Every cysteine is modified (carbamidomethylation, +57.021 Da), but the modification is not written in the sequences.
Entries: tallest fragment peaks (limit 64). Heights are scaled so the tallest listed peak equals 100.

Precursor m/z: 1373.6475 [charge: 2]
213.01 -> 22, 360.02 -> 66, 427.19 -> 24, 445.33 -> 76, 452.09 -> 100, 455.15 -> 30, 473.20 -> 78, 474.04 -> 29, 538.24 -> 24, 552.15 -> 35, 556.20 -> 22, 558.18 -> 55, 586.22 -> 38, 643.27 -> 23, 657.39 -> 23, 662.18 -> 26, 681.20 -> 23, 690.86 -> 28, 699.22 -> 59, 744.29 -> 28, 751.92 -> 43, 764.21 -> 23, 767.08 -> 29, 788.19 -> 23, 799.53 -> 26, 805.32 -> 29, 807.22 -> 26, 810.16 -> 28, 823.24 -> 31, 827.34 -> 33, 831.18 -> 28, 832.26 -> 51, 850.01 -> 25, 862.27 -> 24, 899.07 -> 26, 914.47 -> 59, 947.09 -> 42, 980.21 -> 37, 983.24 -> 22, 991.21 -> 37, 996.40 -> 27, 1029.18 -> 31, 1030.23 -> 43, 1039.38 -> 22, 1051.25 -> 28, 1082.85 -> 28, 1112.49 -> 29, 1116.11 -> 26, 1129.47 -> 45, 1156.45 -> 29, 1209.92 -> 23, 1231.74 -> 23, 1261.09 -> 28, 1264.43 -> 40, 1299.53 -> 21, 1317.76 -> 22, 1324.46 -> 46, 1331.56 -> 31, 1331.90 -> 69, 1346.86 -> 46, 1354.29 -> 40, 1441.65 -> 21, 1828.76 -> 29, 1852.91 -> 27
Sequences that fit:
1) LPFDLPEAEEELVAGYQTEYTGM[Oxidation]K [low, 60%]
Neutral mass: 2745.280 Da
Peaks accounted for:
mz,ion
452.09,y4
455.15,b4-H2O
473.20,b4
474.04,b4 M+1
558.18,a5
586.22,b5
744.29,y6
1264.43,y11

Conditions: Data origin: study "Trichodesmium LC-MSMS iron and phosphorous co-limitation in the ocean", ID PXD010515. Sample origin: Trichodesmium erythraeum IMS101. Experimental condition: strain: IMS101. Digest: trypsin. Instrument = Orbitrap Fusion. Low-resolution MS/MS; allow 0.5 m/z on fragment masses.